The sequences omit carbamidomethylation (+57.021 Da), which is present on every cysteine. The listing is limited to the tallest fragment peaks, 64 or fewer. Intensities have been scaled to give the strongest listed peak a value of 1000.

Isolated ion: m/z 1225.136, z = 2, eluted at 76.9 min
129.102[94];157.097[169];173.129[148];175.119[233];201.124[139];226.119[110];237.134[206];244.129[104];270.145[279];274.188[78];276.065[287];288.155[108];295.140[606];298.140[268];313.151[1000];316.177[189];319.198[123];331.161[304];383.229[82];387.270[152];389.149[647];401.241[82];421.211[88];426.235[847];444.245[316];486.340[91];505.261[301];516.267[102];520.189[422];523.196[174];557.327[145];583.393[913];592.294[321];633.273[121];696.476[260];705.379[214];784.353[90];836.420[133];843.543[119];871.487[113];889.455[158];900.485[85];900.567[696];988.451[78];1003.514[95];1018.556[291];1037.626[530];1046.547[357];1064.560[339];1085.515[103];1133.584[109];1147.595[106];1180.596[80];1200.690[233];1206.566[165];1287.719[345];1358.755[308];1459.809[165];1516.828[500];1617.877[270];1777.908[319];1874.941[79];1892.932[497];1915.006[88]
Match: [Carbamyl]-LSSIIDCTGTASYHGFLPVLVR [high, 99%]
Chemical formula: C109H173N29O33S
Theoretical neutral mass: 2448.2471 Da
Matched intensity: 66%
Backbone bonds with an ion: 21 of 21
Protein: E3 ubiquitin-protein ligase HUWE1 (HUWE1, Q7Z6Z7)
Position in protein: 343-364
Species: Homo sapiens
Precursor neutral mass: 2448.257 Da
Order not shown by the fragments: none
Matched peaks: y1 (175.119); y2 (274.188); y3 (387.270); y4 (486.340); y5 (583.393); y6 (696.476); y7 (843.543); y8 (900.567); y9 (1037.626); y10 (1200.690); y11 (1287.719); y12 (1358.755); y13 (1459.809); y14 (1516.828); y15 (1617.877); y16 (1777.908); y16^2 (889.455); y17 (1892.932); y18^2 (1003.514); b1 (157.097); b2 (244.129); b3 (331.161); b4 (444.245); b5 (557.327); b2-18 (226.119); b3-18 (313.151); b4-18 (426.235); a1 (129.102); int SI-28 (173.129); int SI (201.124); int SSI-18 (270.145); int DC (276.065); int SSI (288.155); int IDC (389.149); int SSII (401.241)

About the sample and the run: Species of origin: Homo sapiens. Proteins were subjected to digestion with trypsin. Fragmentation: HCD.